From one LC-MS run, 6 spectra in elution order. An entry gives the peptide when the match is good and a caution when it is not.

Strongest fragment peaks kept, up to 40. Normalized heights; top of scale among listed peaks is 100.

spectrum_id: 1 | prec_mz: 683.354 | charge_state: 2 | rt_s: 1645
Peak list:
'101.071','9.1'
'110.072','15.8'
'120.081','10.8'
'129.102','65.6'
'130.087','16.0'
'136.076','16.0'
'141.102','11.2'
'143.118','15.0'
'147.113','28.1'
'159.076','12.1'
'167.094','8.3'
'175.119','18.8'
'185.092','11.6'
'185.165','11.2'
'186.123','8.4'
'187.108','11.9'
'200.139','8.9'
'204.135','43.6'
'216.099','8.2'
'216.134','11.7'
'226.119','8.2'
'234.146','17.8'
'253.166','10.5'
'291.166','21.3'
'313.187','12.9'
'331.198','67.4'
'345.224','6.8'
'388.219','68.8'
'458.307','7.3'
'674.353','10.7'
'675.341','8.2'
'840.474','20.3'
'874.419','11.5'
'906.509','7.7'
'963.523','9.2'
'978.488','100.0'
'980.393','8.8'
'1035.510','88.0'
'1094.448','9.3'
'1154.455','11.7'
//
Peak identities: {"129.102": "y1-H2O", "130.087": "y1-NH3", "136.076": "immonium Y", "147.113": "y1", "216.134": "y2-H2O", "234.146": "y2", "253.166": "b2-NH3", "313.187": "y3-H2O", "331.198": "y3", "674.353": "p-H2O++", "1035.510": "b8"}
Peptide candidates:
- IRYESLTD(cam)PSK [outside chance, 20%]
- IRYE(cam)SLTDPSK [outside chance, 15%]
Localization is not certain.

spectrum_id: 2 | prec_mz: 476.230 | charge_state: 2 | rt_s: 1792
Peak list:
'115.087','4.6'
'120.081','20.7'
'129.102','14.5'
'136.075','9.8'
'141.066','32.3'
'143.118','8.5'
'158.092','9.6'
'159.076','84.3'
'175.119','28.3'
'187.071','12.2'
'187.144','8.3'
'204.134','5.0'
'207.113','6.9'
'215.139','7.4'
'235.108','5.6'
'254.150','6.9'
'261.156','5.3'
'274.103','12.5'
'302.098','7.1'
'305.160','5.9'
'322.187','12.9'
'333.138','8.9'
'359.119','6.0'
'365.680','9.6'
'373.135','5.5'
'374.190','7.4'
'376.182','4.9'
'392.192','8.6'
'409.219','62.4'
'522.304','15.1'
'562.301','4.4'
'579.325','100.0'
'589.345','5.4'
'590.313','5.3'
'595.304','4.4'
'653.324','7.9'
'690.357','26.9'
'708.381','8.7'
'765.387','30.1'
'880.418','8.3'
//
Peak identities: {"120.081": "immonium F", "158.092": "y1-NH3", "159.076": "a2", "175.119": "y1", "187.071": "b2", "207.113": "int(SF-CO)", "235.108": "int(SF)", "274.103": "int(DE(cam)-CO)", "302.098": "int(DE(cam))", "305.160": "y2-NH3", "322.187": "y2", "359.119": "int(DE(cam)G)", "373.135": "b3", "374.190": "y6-H2O++", "392.192": "y3-NH3", "409.219": "y3", "522.304": "y4", "562.301": "y5-NH3", "579.325": "y5", "765.387": "y6", "880.418": "y7"}
Peptide candidates:
- ADE(cam)GISFR [favoured, 75%]

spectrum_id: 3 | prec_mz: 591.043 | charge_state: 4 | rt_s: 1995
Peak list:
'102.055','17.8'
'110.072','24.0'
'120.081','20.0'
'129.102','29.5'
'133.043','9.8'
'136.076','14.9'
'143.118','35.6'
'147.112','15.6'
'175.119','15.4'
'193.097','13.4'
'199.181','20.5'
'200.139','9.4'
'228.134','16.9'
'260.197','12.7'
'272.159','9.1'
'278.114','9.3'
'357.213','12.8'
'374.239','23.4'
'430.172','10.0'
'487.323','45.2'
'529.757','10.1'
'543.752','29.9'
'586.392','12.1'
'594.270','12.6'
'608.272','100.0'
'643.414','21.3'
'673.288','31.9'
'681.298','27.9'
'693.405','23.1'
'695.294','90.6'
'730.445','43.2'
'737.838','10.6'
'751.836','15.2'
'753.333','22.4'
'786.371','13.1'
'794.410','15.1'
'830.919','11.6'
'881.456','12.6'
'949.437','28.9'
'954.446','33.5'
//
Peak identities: no ion series assigned
Peptide candidates: no confident match

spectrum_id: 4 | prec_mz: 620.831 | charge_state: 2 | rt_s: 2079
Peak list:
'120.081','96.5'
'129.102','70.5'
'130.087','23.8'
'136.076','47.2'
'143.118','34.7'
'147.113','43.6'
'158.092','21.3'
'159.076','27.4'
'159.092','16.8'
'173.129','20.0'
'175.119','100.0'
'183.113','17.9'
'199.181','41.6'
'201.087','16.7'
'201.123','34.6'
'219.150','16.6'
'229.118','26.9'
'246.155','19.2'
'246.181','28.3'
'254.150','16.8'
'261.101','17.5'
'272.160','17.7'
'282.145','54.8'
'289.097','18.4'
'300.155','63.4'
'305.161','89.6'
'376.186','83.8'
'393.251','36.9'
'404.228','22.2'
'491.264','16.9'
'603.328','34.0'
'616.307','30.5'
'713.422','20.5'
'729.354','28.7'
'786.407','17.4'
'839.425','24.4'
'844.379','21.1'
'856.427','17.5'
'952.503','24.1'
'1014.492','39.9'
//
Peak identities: {"158.092": "y1-NH3", "175.119": "y1", "199.181": "a2", "246.155": "y2", "729.354": "y6", "844.379": "y7", "1014.492": "y9"}
Peptide candidates:
- LIGIDD(cam)VPDAR [uncertain, 40%]
- LIGIDDVPD(cam)AR [outside chance, 35%]
Localization is not certain.

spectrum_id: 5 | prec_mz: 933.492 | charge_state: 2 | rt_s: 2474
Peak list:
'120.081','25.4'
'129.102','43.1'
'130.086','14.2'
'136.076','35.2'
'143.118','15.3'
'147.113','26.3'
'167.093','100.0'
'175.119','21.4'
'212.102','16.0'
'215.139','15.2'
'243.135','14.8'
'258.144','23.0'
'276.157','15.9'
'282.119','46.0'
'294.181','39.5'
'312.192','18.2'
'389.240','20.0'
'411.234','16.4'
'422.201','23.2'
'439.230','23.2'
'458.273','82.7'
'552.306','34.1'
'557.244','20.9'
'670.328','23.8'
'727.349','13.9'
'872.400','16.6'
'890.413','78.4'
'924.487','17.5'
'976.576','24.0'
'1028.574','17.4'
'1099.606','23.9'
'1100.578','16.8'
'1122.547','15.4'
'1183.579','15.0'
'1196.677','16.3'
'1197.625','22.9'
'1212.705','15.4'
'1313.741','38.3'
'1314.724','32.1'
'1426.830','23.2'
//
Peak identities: {"120.081": "immonium F", "129.102": "y1-H2O", "130.086": "y1-NH3", "136.076": "immonium Y", "147.113": "y1", "167.093": "a1", "215.139": "int(IT)", "243.135": "int(LE)", "258.144": "y2-H2O", "276.157": "y2", "282.119": "b2", "294.181": "int(PIT-H2O)", "312.192": "int(PIT)", "389.240": "y3", "552.306": "y4", "557.244": "b4", "670.328": "b5", "727.349": "b6", "872.400": "b7-H2O", "890.413": "b7", "924.487": "p-H2O++", "976.576": "y8", "1183.579": "b10-H2O", "1196.677": "y10"}
Peptide candidates:
- H(cam)SQFIGYPITLYLEK [favoured, 65%]

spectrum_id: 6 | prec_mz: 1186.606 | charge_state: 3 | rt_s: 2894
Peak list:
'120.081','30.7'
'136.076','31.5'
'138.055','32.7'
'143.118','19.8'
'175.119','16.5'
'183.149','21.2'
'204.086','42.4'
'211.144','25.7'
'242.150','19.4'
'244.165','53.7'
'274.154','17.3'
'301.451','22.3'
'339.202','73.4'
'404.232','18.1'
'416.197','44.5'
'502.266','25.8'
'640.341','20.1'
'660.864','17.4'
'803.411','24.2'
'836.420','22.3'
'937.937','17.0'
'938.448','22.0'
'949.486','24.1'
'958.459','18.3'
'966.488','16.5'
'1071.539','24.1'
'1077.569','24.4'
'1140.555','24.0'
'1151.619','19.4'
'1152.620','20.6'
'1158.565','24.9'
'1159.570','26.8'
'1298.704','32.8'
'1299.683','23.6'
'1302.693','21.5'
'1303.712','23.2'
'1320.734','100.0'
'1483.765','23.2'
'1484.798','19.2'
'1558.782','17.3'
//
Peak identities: {"120.081": "immonium F", "183.149": "a2", "211.144": "b2", "404.232": "y3", "958.459": "b10", "1071.539": "b11", "1077.569": "y9-NH3", "1140.555": "b12-H2O", "1151.619": "y10", "1152.620": "y10 M+1", "1158.565": "b12", "1159.570": "b12 M+1", "1298.704": "y11", "1299.683": "y24++"}
Peptide candidates:
- LPSGVGC(cam)STVLSPEGSAQFAAQIFGLNNHLVWAK via the M+2 peak [uncertain, 55%]

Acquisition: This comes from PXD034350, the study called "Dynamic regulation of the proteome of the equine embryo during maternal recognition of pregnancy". The sample was prepared from Equus caballus. Sample details: material: embryo (conceptus). Digested with trypsin. Fragmentation was carried out by HCD, with Q Exactive HF as the instrument.